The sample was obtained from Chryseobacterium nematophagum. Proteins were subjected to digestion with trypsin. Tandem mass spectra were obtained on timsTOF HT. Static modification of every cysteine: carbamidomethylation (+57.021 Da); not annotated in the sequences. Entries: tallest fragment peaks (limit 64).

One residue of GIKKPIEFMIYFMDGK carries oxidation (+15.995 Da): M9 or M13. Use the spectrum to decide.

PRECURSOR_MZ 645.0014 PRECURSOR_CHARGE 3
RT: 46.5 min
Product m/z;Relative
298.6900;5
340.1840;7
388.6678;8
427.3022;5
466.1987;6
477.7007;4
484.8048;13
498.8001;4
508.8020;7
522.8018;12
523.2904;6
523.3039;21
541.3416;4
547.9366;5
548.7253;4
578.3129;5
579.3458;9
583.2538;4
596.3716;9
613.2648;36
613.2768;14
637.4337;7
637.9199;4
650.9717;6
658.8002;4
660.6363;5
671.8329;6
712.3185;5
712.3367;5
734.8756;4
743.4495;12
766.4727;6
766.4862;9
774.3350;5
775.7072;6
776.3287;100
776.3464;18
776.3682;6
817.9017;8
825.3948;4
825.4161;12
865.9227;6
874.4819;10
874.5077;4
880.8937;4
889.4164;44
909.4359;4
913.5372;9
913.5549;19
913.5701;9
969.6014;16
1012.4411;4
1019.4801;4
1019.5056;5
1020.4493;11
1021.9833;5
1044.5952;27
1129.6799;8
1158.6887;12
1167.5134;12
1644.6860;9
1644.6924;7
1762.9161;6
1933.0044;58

The modification sits at M13, so the peptide is GIKKPIEFMIYFM[Oxidation]DGK. Localization to M13 is in line with y5 at 613.2648, y6 at 776.3287 and y7 at 889.4164; localization to M9 is not.

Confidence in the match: confident
Fragment annotation: 388.6678 y6²⁺, 427.3022 b4, 466.1987 y4, 522.8018 b9²⁺, 579.3458 b10²⁺, 613.2648 y5, 637.4337 b6, 712.3367 y6-CH4SO, 766.4862 b7, 776.3287 y6, 817.9017 y13²⁺, 825.4161 y7-CH4SO, 889.4164 y7, 913.5549 b8, 1020.4493 y8, 1044.5952 b9, 1167.5134 y9, 1762.9161 y14, 1933.0044 prec